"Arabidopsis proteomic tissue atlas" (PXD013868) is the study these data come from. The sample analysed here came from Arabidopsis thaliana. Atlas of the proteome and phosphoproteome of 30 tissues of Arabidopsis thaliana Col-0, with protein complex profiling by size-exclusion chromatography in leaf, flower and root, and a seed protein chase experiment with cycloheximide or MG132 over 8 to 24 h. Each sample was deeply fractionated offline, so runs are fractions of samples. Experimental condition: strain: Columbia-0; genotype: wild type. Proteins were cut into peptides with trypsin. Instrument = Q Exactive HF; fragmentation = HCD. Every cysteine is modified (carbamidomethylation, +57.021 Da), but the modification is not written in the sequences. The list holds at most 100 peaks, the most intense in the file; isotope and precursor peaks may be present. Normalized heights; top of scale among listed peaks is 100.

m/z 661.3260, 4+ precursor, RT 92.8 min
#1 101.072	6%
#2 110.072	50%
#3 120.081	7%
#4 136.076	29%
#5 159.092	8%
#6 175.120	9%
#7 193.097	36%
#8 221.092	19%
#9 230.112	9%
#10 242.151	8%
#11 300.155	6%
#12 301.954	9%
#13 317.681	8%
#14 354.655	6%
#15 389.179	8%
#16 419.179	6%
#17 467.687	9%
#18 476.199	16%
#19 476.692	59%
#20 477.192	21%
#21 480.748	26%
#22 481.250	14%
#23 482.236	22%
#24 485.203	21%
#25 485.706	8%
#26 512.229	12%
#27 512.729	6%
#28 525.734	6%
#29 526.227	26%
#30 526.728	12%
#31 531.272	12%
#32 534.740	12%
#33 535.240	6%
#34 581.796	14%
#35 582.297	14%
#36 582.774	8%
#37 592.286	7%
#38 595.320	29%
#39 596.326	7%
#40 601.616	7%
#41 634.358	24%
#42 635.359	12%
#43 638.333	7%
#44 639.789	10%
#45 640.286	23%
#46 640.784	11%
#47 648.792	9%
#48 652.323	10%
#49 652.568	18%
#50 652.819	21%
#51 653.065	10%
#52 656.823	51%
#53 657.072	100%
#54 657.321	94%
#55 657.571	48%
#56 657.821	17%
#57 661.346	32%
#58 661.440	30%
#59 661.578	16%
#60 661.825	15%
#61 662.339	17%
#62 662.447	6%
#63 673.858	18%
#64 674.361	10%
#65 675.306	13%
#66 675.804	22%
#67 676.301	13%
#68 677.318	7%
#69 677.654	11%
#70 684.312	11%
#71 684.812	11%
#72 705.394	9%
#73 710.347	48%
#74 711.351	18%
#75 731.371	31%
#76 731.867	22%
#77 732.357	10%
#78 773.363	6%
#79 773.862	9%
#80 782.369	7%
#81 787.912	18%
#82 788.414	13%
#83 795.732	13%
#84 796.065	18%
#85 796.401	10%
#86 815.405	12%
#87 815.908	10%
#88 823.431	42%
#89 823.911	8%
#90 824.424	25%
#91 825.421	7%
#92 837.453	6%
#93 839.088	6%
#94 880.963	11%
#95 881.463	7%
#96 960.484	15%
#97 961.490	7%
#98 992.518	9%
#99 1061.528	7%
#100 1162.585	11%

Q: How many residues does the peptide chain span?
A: It contains 23 residues.

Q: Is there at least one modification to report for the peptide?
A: No reportable modification.

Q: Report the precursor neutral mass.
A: (m/z − 1.00728) × 4 = 2641.275 Da.

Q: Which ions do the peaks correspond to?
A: 175.120 is y(1) +R, 482.236 is y(4) +GSY, 595.320 is y(5) +I, 710.347 is y(6) +D, 823.431 is y(7) +L, 960.484 is y(8) +H, 480.748 is y(8)++, 1061.528 is y(9) +T, 531.272 is y(9)++, 1162.585 is y(10) +T, 581.796 is y(10)++, 638.333 is y(11)++ +I, 673.858 is y(12)++ +A, 731.371 is y(13)++ +D, 787.912 is y(14)++ +L, 837.453 is y(15)++ +V, 795.732 is y(21)+++, 485.203 is b(8)++, 534.740 is b(9)++ +V, 648.792 is b(11)++ +LD, 684.312 is b(12)++ +A, 419.179 is b(7)-NH3++, 476.199 is b(8)-H2O++, 476.692 is b(8)-NH3++, 525.734 is b(9)-H2O++, 526.227 is b(9)-NH3++, 582.774 is b(10)-NH3++, 639.789 is b(11)-H2O++, 640.286 is b(11)-NH3++, 675.306 is b(12)-H2O++, 675.804 is b(12)-NH3++, 782.369 is b(14)-H2O++, 101.072 is a(1), 230.112 is a(2), 656.823 is precursor-H2O++++, 657.072 is precursor-NH3++++, 300.155 is internal LDA, 110.072 is imm(H), 136.076 is imm(Y), 477.192 is b(8)-NH3++ isotope, 481.250 is y(8)++ isotope, 485.706 is b(8)++ isotope, 526.728 is b(9)-NH3++ isotope, 535.240 is b(9)++ isotope, 582.297 is y(10)++ isotope, 596.326 is y(5) isotope, 640.784 is b(11)-NH3++ isotope, 657.321 is precursor-NH3++++ isotope, 657.571 is precursor-NH3++++ 2nd isotope, 657.821 is precursor-NH3++++ 3rd isotope, 674.361 is y(12)++ isotope, 676.301 is b(12)-NH3++ isotope, 684.812 is b(12)++ isotope, 711.351 is y(6) isotope, 731.867 is y(13)++ isotope, 788.414 is y(14)++ isotope, 796.065 is y(21)+++ isotope, 796.401 is y(21)+++ 2nd isotope, 961.490 is y(8) isotope

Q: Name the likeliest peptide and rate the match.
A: QESDRHTDVLDAITTHLDIGSYR (confidence 99%)

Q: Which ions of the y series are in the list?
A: y1, y4, y5, y6, y7, y8, y9, y10, y11, y12, y13, y14, y15 and y21.

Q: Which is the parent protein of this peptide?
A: Phosphoenolpyruvate carboxylase 1 (PPC1, Q9MAH0), residues 453 to 475; it is shared, with other genes numbering 1.